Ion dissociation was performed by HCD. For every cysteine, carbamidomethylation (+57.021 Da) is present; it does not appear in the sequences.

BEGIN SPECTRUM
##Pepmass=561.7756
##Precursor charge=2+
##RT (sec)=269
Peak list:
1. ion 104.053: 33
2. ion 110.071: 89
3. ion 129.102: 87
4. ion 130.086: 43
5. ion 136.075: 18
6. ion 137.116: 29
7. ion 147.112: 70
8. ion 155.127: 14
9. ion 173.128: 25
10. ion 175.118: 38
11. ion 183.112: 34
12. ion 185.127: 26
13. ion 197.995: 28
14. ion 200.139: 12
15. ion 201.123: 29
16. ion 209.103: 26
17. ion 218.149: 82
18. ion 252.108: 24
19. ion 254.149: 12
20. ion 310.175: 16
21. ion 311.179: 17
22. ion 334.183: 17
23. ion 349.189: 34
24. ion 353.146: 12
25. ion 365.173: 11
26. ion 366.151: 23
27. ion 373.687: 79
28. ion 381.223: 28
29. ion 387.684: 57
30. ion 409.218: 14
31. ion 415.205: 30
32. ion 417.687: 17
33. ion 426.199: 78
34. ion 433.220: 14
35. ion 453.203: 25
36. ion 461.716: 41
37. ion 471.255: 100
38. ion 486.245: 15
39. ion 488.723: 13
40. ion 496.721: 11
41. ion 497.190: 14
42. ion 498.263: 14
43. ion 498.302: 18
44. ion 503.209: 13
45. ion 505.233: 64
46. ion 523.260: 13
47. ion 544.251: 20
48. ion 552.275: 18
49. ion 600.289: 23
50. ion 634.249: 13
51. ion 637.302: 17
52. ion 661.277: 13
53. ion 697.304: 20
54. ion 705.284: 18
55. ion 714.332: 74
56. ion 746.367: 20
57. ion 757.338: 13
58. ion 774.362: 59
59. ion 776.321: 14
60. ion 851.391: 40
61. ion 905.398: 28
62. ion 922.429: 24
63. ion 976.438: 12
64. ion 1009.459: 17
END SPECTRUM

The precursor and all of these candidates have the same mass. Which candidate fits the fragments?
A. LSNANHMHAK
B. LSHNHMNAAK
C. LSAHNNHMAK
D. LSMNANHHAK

C, LSAHNNHMAK.

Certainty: 99%
Identified fragments: 110.071: imm. H, 129.102: y1-H2O, 218.149: y2, 426.199: y7^2, 714.332: y6, 147.112: y1, 505.233: y9^2, 774.362: b7, 387.684: b7^2, 130.086: y1-NH3, 461.716: y8^2, 851.391: y7, 183.112: b2-H2O, 349.189: y3, 104.053: imm. M, 201.123: b2, 381.223: a4, 905.398: b8, 209.103: int. AH, 453.203: b8^2, 173.128: a2, 922.429: y8, 252.108: int. HN, 366.151: int. HNN, 600.289: y5, 746.367: a7, 697.304: y6-NH3, 417.687: y7-NH3^2, 637.302: b6, 1009.459: y9, 486.245: y4, 497.190: int. NNHM, 409.218: b4, 757.338: b7-NH3, 503.209: int. HNNH, 523.260: b5, 488.723: b9^2, 200.139: y2-H2O, 976.438: b9, 254.149: b3-H2O, 496.721: y9-NH3^2